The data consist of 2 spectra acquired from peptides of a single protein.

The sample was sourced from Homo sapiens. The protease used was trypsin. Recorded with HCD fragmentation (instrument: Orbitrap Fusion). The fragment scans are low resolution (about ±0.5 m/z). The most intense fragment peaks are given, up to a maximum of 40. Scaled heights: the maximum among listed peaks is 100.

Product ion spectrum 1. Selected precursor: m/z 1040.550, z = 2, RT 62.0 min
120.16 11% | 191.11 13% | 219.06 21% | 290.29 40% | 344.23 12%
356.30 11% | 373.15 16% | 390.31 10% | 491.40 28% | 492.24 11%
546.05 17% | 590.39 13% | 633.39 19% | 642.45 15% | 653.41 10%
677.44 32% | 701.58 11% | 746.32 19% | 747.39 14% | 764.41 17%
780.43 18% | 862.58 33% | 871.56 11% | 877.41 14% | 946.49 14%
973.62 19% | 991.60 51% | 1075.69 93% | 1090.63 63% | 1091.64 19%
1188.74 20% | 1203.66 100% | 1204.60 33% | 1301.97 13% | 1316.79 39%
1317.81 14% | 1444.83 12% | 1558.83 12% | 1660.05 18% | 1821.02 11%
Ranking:
1. AFAMTNQILVEK[Carbamidomethyl]SVTGWK | high
Fragment assignments:
* 1203.66 = y10
* 1090.63 = y9
* 991.60 = y8
* 290.29 = b3
* 1316.79 = y11
* 862.58 = y7
* 1204.60 = y10 iso1
* 677.44 = y6
* 491.40 = y4
* 219.06 = b2
* 973.62 = b9-NH3 or y8-H2O
* 746.32 = b7-H2O
* 1091.64 = y9 iso1
* 1660.05 = y14
* 764.41 = b7
* 546.05 = y9++
* 373.15 = y3-NH3
* 1317.81 = y11 iso1
* 877.41 = b8
* 191.11 = a2
* 590.39 = y5
* 1558.83 = y13
* 1444.83 = y12
* 120.16 = imm. F
* 492.24 = y4 iso1
* 390.31 = y3

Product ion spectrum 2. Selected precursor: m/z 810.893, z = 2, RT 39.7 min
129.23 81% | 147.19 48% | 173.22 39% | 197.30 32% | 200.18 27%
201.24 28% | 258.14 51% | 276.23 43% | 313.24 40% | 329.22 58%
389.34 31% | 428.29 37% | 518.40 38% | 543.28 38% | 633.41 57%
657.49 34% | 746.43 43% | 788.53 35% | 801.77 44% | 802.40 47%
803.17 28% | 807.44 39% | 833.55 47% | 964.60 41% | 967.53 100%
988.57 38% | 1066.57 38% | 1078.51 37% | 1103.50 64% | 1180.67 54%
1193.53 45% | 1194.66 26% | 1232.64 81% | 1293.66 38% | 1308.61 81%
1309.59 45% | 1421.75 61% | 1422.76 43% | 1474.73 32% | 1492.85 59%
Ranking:
1. KAIDDNMSLDEIEK | very high
Fragment assignments:
* 1308.61 = y11
* 1232.64 = b11
* 129.23 = y1-H2O
* 1103.50 = b10
* 1421.75 = y12
* 1492.85 = y13
* 633.41 = y5
* 147.19 = y1
* 833.55 = y7
* 1309.59 = y11 iso1
* 1193.53 = y10
* 801.77 = p-H2O++
* 746.43 = y6
* 1422.76 = y12 iso1
* 276.23 = y2
* 964.60 = y8
* 313.24 = b3
* 988.57 = b9
* 543.28 = b5
* 518.40 = y4
* 428.29 = b4
* 1078.51 = y9
* 788.53 = b7
* 657.49 = b6
* 1474.73 = b13
* 389.34 = y3
* 200.18 = b2
* 1194.66 = y10 iso1

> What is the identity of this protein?
Carbamoyl-phosphate synthase [ammonia], mitochondrial (CPS1, P31327).

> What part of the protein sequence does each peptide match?
AFAMTNQILVEKSVTGWK (613-630), KAIDDNMSLDEIEK (856-869).

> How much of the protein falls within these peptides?
Out of 1500 residues, 32; that is 2%.